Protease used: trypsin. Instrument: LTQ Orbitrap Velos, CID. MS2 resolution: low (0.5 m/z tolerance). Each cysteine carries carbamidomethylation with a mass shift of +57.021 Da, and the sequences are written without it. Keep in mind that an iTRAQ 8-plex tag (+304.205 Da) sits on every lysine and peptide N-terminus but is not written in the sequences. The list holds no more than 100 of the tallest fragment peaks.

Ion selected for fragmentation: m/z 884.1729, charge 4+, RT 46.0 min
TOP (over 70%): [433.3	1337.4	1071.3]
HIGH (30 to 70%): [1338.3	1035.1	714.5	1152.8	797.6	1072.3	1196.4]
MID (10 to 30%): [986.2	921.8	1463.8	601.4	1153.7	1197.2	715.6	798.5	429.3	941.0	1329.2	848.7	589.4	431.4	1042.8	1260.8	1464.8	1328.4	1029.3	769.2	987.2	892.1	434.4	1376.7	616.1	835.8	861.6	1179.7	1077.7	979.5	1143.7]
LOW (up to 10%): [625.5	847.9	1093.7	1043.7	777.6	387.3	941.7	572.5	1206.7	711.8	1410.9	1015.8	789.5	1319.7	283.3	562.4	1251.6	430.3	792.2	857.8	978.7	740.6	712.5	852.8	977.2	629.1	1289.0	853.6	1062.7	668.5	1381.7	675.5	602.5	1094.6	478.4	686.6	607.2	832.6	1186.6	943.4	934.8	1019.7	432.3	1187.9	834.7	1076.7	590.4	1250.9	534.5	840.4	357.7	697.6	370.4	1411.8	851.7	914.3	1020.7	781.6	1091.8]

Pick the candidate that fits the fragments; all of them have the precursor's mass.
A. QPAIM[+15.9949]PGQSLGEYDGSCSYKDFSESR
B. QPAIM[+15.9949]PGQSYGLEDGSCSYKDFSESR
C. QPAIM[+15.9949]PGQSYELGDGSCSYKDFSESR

Option B.

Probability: 0.99
Explained peaks:
- 433.3: b1
- 1337.4: y21(2+)
- 1071.3: y16(2+)
- 714.5: b4
- 1152.8: y17(2+)
- 1196.4: y18(2+)
- 986.2: y14(2+)
- 921.8: y13(2+)
- 601.4: b3
- 715.6: b4+i
- 941.0: y22(3+)
- 431.4: b5(2+)
- 1042.8: y15(2+)
- 892.1: y21(3+)
- 434.4: b1+i
- 1376.7: b10-NH3
- 616.1: b9(2+)
- 861.6: b5
- 1143.7: b8
- 625.5: y5
- 572.5: b8(2+)
- 1410.9: y22(2+)
- 1015.8: b7
- 668.5: y8(2+)
- 602.5: b3+i
- 478.4: y4
- 607.2: y5-H2O